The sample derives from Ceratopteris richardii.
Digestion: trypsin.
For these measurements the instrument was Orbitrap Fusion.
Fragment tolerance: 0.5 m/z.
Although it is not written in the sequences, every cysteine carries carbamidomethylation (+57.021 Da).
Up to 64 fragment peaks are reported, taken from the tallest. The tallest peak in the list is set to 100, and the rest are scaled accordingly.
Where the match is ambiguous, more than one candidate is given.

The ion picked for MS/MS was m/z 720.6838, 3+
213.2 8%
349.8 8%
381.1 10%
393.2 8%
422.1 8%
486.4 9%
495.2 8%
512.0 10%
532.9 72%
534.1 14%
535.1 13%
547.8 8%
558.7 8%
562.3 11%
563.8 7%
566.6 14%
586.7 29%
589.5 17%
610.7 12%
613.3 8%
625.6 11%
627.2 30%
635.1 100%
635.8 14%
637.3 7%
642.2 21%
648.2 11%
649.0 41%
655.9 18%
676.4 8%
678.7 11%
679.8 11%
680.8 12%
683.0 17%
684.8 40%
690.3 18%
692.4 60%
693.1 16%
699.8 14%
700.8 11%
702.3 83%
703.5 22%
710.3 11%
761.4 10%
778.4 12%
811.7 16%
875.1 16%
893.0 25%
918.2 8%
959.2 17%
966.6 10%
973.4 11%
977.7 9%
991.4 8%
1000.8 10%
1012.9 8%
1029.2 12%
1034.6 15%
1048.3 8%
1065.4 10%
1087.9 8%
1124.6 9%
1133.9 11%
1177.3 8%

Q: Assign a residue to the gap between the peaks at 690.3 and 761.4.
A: A gap of 71.1 fits alanine (A), residue mass 71.0.

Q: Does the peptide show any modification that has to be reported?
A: None to report.

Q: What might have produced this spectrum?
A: DKEYLENPPPSEAELETAK - 99%

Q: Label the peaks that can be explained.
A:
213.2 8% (unknown)
349.8 8% (unknown)
381.1 10% (unknown)
393.2 8% (unknown)
422.1 8% (unknown)
486.4 9% (unknown)
495.2 8% (b(8)^2+)
512.0 10% (unknown)
532.9 72% (unknown)
534.1 14% (unknown)
535.1 13% (unknown)
547.8 8% (unknown)
558.7 8% (unknown)
562.3 11% (unknown)
563.8 7% (unknown)
566.6 14% (unknown)
586.7 29% (y(11)^2+)
589.5 17% (unknown)
610.7 12% (unknown)
613.3 8% (unknown)
625.6 11% (unknown)
627.2 30% (unknown)
635.1 100% (y(12)^2+)
635.8 14% (unknown)
637.3 7% (unknown)
642.2 21% (unknown)
648.2 11% (unknown)
649.0 41% (unknown)
655.9 18% (unknown)
676.4 8% (unknown)
678.7 11% (unknown)
679.8 11% (unknown)
680.8 12% (unknown)
683.0 17% (unknown)
684.8 40% (unknown)
690.3 18% (y(6))
692.4 60% (unknown)
693.1 16% (unknown)
699.8 14% (unknown)
700.8 11% (unknown)
702.3 83% (unknown)
703.5 22% (unknown)
710.3 11% (unknown)
761.4 10% (y(7))
778.4 12% (b(6))
811.7 16% (unknown)
875.1 16% (unknown)
893.0 25% (unknown)
918.2 8% (unknown)
959.2 17% (y(17)^2+)
966.6 10% (unknown)
973.4 11% (unknown)
977.7 9% (unknown)
991.4 8% (unknown)
1000.8 10% (unknown)
1012.9 8% (unknown)
1029.2 12% (unknown)
1034.6 15% (unknown)
1048.3 8% (unknown)
1065.4 10% (unknown)
1087.9 8% (unknown)
1124.6 9% (unknown)
1133.9 11% (unknown)
1177.3 8% (unknown)

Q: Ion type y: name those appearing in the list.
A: y6, y7, y11, y12 and y17.

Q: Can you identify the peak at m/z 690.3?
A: The m/z 690.3 peak is y(6), meaning the last 6 residues (ELETAK), charge 1+.

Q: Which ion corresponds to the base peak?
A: For m/z 635.1, the assignment is y(12)^2+: the last 12 residues (PPPSEAELETAK), charge 2+.

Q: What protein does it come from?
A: asparagine--tRNA ligase (KP509_03G038800, A0A8T2V370), residues 249 to 267.